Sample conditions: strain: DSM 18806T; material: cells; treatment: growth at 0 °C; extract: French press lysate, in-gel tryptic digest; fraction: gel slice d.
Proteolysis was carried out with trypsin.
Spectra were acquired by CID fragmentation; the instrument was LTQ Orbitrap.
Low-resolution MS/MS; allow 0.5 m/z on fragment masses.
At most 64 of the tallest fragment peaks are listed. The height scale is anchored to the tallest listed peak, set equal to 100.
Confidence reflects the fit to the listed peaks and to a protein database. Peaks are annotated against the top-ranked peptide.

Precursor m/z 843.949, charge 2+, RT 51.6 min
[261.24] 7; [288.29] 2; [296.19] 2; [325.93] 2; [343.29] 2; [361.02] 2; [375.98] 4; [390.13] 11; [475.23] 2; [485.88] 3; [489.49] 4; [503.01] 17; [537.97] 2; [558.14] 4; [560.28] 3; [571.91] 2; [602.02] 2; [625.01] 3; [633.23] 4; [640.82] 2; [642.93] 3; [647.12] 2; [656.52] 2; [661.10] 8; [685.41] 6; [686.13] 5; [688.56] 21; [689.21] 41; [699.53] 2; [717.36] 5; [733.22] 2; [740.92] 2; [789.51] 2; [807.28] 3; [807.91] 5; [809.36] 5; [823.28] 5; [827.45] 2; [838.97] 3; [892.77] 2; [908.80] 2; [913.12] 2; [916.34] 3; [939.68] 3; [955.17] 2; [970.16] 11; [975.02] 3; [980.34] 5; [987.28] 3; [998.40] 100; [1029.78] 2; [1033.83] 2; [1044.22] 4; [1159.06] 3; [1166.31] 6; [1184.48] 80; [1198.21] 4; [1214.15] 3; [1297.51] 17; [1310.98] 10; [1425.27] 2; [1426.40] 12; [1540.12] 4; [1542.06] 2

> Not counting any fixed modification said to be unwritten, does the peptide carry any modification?
Yes, this peptide carries oxidation on M1.

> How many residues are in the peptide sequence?
Residue count: 14.

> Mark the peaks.
375.98 -> y3, 390.13 -> b3, 503.01 -> b4, 602.02 -> y5, 661.10 -> a5, 689.21 -> b5, 717.36 -> y6, 970.16 -> b8, 980.34 -> y9-H2O, 998.40 -> y9, 1184.48 -> y10, 1297.51 -> y11, 1426.40 -> b12 or y12

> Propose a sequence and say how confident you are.
M[Oxidation]IEIWPAIDLIDNK
Probability correct: 99%
Lower-ranked matches: none